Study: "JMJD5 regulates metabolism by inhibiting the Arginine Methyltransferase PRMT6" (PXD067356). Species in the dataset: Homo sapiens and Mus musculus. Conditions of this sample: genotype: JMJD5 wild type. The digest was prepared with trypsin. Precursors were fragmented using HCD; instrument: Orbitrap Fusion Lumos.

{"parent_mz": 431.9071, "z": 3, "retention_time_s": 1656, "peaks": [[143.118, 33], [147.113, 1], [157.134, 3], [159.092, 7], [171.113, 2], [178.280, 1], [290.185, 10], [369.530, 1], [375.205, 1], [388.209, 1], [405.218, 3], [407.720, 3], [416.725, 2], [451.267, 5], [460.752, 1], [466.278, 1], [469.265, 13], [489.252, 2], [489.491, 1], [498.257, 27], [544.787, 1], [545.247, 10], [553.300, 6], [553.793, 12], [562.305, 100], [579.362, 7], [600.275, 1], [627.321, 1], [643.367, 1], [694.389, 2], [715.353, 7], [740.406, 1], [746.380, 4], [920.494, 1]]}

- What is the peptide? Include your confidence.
  #1 GIWSRDIRYK (very strong)

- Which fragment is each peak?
  y8²⁺ 562.305; a2 143.118; y7²⁺ 469.265; y8-NH3²⁺ 553.793; y4²⁺ 290.185; internal WSRD 545.247; y4 579.362; imm(W) 159.092; b6 715.353; y8-H2O²⁺ 553.300; b2 171.113; y5 694.389; y3 466.278; y7-NH3²⁺ 460.752; y7-NH3 920.494; y8³⁺ 375.205; y1 147.113